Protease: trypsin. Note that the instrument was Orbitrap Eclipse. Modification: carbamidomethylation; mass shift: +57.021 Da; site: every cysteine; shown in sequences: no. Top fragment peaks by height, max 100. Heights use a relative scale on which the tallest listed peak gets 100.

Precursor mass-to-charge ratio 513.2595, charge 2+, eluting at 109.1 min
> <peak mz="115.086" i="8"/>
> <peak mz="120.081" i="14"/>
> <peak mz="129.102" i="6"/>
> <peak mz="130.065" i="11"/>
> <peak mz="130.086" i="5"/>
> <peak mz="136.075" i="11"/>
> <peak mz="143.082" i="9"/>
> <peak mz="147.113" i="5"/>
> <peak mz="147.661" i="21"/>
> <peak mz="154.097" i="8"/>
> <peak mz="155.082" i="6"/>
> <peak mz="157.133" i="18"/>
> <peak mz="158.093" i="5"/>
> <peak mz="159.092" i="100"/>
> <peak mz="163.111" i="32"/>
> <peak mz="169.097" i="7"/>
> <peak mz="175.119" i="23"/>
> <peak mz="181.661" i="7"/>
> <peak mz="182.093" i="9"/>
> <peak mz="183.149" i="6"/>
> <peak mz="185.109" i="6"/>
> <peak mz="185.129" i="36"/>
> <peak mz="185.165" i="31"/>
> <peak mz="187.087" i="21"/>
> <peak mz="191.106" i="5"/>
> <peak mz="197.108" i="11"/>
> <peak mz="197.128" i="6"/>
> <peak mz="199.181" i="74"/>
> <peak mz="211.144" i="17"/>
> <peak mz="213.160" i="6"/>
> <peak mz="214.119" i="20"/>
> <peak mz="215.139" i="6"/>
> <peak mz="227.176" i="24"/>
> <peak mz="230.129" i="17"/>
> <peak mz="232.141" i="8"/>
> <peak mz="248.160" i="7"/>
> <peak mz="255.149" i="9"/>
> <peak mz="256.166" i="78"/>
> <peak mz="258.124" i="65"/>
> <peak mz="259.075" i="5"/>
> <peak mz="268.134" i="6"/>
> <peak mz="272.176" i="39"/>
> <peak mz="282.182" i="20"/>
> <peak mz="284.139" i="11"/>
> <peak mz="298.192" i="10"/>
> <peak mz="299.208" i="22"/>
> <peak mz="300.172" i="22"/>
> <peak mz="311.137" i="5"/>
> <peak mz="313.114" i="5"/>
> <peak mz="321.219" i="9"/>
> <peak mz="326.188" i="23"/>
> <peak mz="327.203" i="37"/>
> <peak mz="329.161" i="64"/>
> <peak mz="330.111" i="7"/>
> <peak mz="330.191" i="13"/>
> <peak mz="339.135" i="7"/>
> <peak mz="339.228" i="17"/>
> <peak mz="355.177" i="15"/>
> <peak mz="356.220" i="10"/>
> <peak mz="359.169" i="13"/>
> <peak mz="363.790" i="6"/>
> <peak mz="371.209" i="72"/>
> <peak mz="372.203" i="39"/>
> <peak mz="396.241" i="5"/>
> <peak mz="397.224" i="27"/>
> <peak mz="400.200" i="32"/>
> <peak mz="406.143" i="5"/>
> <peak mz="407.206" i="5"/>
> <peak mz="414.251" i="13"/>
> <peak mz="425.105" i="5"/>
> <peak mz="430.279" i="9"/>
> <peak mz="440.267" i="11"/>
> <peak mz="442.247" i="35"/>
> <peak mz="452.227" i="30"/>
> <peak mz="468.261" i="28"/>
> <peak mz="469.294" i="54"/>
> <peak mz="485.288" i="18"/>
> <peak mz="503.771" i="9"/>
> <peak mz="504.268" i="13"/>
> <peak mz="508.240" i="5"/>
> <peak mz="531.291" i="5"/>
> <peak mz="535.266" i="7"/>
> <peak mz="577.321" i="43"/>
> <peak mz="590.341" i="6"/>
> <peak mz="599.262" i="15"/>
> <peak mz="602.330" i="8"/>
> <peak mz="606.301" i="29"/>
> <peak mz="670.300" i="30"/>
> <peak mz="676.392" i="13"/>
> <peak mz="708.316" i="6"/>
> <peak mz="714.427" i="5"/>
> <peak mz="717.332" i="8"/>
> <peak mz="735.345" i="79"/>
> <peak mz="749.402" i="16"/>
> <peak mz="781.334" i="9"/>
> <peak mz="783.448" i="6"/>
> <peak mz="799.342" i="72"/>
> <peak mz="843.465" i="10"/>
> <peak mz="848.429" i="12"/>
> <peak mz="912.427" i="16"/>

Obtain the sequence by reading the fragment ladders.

Precursor m/z 513.2595, charge 2+, neutral mass 1024.504 Da.

Beginning at water plus a proton (19.018), read the y ions from the C-terminus:
y1 175.119: +156.101 = R
y2 232.141: +57.022 = G
y4 452.227: +220.086 = a gap that could be G + Y
y5 599.262: +147.035 = M(+15.99)
y6 670.300: +71.038 = A
y7 799.342: +129.042 = E
y8 912.427: +113.085 = L/I
From: last y ion; to: whole peptide (MH+); difference: 113.08 = L/I

Start at 1.007 (a proton) and follow the b series from the N-terminus:
b2 227.176: +226.169 = possibly L/I + L/I
b3 356.220: +129.044 = E

The steps fix LLEAM(ox)<220.086>GR, where a mass stands for residues that they leave open. Mass does not tell L from I, so L stands for either.

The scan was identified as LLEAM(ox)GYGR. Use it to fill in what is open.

GY accounts for the 220.086 gap (calc. 220.085).
The whole peptide comes to 1024.501 Da, against 1024.504 measured.

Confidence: 99%
Ions assigned: 136.075 -> immonium Y; 158.093 -> y1-17; 175.119 -> y1; 199.181 -> a2; 227.176 -> b2; 232.141 -> y2; 356.220 -> b3; 452.227 -> y4; 535.266 -> y5-64; 599.262 -> y5; 606.301 -> y6-64; 670.300 -> y6; 735.345 -> y7-64; 781.334 -> y7-18; 799.342 -> y7; 848.429 -> y8-64; 912.427 -> y8